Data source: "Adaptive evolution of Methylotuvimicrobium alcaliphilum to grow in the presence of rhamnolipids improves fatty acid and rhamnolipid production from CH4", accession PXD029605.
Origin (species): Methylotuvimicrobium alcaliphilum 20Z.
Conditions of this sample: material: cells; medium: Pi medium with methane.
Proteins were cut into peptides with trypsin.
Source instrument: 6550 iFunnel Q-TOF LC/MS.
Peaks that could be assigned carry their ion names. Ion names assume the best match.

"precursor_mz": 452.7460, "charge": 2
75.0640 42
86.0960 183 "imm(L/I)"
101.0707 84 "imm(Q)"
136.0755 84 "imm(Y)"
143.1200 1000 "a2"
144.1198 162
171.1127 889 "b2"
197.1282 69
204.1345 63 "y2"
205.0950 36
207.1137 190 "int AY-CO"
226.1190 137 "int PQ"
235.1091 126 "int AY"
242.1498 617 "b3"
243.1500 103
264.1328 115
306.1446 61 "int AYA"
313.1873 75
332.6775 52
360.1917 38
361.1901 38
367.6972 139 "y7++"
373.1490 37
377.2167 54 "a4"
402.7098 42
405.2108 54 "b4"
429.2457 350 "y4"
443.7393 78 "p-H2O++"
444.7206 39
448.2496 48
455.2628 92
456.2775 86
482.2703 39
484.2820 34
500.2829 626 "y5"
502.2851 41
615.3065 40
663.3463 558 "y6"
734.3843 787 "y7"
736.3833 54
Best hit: GLAYAPQGK (99%)
Formula: C41H65N11O12
Calculated mass: 903.4814 Da
Matched intensity: 83%
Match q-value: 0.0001
Protein match: Methanol dehydrogenase, large subunit (mxaF, G4SV13)
Taxon: Methylotuvimicrobium alcaliphilum
Observed mass: 903.477 Da
Order not fixed by the main ion series: G1-L2, P6-Q7, G8-K9